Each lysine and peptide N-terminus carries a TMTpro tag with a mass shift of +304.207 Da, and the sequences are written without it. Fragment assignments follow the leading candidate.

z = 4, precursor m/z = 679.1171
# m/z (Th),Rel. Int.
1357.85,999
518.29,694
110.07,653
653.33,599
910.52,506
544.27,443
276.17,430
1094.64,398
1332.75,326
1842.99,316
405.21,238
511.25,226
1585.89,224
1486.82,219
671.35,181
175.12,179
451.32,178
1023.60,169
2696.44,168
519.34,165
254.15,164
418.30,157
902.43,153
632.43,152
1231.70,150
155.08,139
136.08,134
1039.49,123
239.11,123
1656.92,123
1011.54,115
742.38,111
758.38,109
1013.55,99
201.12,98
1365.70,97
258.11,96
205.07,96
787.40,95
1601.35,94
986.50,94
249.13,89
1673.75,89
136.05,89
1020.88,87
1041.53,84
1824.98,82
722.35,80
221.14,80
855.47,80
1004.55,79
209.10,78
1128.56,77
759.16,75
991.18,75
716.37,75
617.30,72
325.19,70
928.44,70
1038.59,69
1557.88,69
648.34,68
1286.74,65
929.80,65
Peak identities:
y1 +R: 175.12
y2 +T: 276.17
y3 +E: 405.21
y4 +I: 518.29
y5 +H[+15.9949]: 671.35
y6 +S: 758.38
y10: 1128.56
b1 +L: 418.30
b2 +T: 519.34
b3 +L: 632.43
b5 +YD: 910.52
b6 +I: 1023.60
b7 +A: 1094.64
b8 +H: 1231.70
b9 +T: 1332.75
b11 +PG: 1486.82
b12 +V: 1585.89
b13 +A: 1656.92
b15 +AD: 1842.99
y5-18: 653.33
b14-18^2: 855.47
b15-18: 1824.98
a12: 1557.88
int. PG: 155.08
int. LS: 201.12
int. AH: 209.10
int. HT: 239.11
int. PGV: 254.15
int. AAD: 258.11
int. PGVA: 325.19
int. PGVAAD: 511.25
imm(H): 110.07
imm(Y): 136.08
Best candidate: LTLYDIAHTPGVAADLSH[+15.9949]IETR - fairly high
PTMs: oxidation on H18 | Mass error: -0.5 ppm | Bond coverage: 18 of 21 | From protein: Malate dehydrogenase, mitochondrial (Mdh2, P08249) | Taxon: Mus musculus | Order not shown by the fragments: Y4-D5, P10-G11, A14-D15

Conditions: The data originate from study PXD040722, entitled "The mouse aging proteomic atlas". In terms of species, the sample is from Mus musculus. Sample conditions: strain: C57BL/6J; genotype: wild type; mixed in run: ages 6, 15, 24 and 30 months. Digest: trypsin. Acquired on Orbitrap Fusion Lumos.